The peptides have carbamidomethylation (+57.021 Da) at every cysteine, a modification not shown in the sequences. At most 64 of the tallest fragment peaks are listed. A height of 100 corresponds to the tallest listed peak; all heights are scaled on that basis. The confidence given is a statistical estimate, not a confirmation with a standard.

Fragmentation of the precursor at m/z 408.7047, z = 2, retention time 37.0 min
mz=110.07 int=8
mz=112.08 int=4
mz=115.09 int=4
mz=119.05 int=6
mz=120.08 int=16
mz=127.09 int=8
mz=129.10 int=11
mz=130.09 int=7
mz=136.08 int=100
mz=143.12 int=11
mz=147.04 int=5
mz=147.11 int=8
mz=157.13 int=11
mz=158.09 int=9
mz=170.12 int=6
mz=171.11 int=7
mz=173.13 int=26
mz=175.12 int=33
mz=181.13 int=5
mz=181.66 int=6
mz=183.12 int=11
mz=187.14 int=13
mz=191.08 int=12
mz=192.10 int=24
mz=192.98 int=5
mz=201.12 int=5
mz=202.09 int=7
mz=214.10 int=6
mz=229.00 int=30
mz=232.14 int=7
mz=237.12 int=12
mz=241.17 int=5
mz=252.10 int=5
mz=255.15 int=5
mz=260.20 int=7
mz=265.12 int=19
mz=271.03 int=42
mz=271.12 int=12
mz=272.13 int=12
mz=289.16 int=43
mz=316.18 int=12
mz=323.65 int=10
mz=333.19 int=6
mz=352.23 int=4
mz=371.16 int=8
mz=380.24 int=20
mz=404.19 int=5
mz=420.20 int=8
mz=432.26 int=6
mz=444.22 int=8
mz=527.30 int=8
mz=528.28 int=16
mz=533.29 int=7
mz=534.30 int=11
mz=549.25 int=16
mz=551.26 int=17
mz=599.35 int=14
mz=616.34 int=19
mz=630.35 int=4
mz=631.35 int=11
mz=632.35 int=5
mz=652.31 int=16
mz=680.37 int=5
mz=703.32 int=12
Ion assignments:
175.12,y(1) +R
289.16,y(2) +N
420.20,y(3) +M
549.25,y(4) +E
323.65,y(5)++ +P
703.32,y(6) +G
171.11,b(2) +LG
158.09,y(1)-NH3
272.13,y(2)-NH3
143.12,a(2)
First choice: LGPEMNR - firm
Elemental formula: C33H57N11O11S | Share of listed intensity explained: 20% | Cleavages seen: 6 of 6 | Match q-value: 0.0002 | From protein: Valine--tRNA ligase (valS, P9WFS9) | Location: 802-808 | Order taken from the database: none

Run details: Sample from Mycobacterium tuberculosis H37Rv. Digestion: trypsin. The experiment used Orbitrap Eclipse as its mass spectrometer.